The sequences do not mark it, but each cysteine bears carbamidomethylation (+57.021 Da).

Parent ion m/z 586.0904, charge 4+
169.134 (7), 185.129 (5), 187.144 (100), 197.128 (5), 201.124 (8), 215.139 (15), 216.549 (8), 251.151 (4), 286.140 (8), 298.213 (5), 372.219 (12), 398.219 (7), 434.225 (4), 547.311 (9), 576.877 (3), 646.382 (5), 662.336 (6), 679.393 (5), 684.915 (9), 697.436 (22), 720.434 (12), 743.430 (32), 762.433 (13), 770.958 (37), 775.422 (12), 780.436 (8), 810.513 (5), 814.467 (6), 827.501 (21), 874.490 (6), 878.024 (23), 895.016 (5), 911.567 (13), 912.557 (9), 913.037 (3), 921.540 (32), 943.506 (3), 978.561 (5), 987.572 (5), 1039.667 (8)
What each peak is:
m/z 697.44: y6
m/z 911.57: y8 +TL
m/z 1039.67: y9 +K
m/z 576.88: y10^2 +I
m/z 684.92: y12^2 +SE
m/z 720.43: y13^2 +A
m/z 770.96: y14^2 +T
m/z 827.50: y15^2 +L
m/z 878.02: y16^2 +T
m/z 921.54: y17^2 +S
m/z 215.14: b2 +TI
m/z 197.13: b2-H2O
m/z 187.14: a2
m/z 201.12: internal LS
m/z 286.14: internal IGD
Sequences that fit:
1. TIGDLSTLTASEIKTLPIRSPK (0.99)
Molecular formula: C103H181N27O34
Calculated monoisotopic mass: 2340.3264 Da
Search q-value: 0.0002
Neutral mass: 2340.332 Da
Order taken from the database: T1-I2, G3-L5, S11-E12, T15-L16, P17-K22
Probably co-isolated: IHFPLATYAPVISAEK [z=3] - b2 251.15, b3 398.22, y4 434.23, y5 547.31, y6 646.38, b6 679.39, y7 743.43, b7 780.44, y8 814.47, b8 943.51

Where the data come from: Species of origin: Homo sapiens. Sample details: strain: HEK293; material: cells; extract: FLAG immunoprecipitation. Enzyme used for proteolysis: trypsin. Acquired on Q Exactive HF with HCD.